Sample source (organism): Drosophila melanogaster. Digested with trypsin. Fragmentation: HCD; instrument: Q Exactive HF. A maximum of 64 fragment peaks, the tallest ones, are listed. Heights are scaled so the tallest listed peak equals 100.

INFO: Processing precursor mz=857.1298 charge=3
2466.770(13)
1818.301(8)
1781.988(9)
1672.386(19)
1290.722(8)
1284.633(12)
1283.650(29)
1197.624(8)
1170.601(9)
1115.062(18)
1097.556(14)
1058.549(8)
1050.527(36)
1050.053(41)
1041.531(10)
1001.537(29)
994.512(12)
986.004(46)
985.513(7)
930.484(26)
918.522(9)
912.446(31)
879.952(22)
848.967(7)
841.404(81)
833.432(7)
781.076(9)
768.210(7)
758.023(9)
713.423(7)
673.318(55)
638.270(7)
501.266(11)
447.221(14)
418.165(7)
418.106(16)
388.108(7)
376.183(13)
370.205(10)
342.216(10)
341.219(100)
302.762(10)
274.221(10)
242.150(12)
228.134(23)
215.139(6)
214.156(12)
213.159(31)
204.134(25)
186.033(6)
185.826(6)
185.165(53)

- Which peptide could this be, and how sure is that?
  1) IVQIQQTGPAHLSVK(+57.02)APAPEAGDGK (good)

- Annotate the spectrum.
  204.134 (y2); 376.183 (y4); 447.221 (y5); 673.318 (y7); 841.404 (y9); 912.446 (y10); 1097.556 (y11); 1283.650 (y13); 879.952 (y18²⁺); 930.484 (y19²⁺); 994.512 (y20²⁺); 1058.549 (y21²⁺); 213.159 (b2); 341.219 (b3); 985.513 (y20-H2O²⁺); 986.004 (y20-NH3²⁺); 1170.601 (y23-NH3²⁺); 185.165 (a2); 214.156 (internal QI-CO); 228.134 (internal VQ); 242.150 (internal QI); 370.205 (internal QIQ)

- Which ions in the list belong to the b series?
  b2 and b3.

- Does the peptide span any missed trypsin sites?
  There are none.

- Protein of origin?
  Heat shock protein 27 (Hsp27, P02518), residues 176 to 200.